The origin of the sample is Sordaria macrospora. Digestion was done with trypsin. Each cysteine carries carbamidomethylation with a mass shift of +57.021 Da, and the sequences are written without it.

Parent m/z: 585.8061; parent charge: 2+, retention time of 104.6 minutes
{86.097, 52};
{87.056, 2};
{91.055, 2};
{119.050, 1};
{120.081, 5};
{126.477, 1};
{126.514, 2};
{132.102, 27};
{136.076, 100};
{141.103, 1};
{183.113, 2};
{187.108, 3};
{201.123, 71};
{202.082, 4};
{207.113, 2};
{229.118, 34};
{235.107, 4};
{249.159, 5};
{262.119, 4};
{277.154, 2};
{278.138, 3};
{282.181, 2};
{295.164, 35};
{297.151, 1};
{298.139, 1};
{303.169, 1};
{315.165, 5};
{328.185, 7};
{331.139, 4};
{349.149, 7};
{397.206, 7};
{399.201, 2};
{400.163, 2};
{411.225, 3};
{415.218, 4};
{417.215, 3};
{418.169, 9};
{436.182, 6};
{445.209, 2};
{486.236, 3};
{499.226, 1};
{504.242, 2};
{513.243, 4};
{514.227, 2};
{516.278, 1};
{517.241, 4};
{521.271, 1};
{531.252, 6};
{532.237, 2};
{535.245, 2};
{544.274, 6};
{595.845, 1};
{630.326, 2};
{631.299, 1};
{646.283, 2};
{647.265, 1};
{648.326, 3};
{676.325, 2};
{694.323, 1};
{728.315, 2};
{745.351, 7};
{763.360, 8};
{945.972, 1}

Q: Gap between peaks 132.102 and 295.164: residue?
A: The two peaks differ by 163.062; this matches tyrosine (Y), residue mass 163.063.

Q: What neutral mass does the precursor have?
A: It comes to 1169.598 Da, via (m/z − 1.00728) × 2.

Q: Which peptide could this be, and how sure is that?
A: DIVSFNSLYL - 99%

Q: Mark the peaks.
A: 86.097 immonium L/I; 87.056 immonium N; 120.081 immonium F; 132.102 y1; 136.076 immonium Y; 187.108 internal VS; 201.123 a2; 202.082 internal NS; 207.113 internal SF-CO; 229.118 b2; 235.107 internal SF; 262.119 internal FN; 277.154 y2-H2O; 295.164 y2; 315.165 internal NSL; 328.185 b3; 331.139 internal SFN-H2O; 349.149 internal SFN; 397.206 b4-H2O; 415.218 b4; 436.182 internal SFNS; 544.274 b5-H2O; 676.325 b6; 745.351 b7-H2O; 763.360 b7

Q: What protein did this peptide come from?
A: Helicase C-terminal domain-containing protein (SMACR_04070, A0A8S8ZMF1), residues 710 to 719.

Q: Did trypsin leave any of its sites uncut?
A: None present.

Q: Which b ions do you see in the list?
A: b2, b3, b4, b6 and b7.

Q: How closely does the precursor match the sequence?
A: The calculated value is m/z 585.8057, and the resulting error is +0.7 ppm.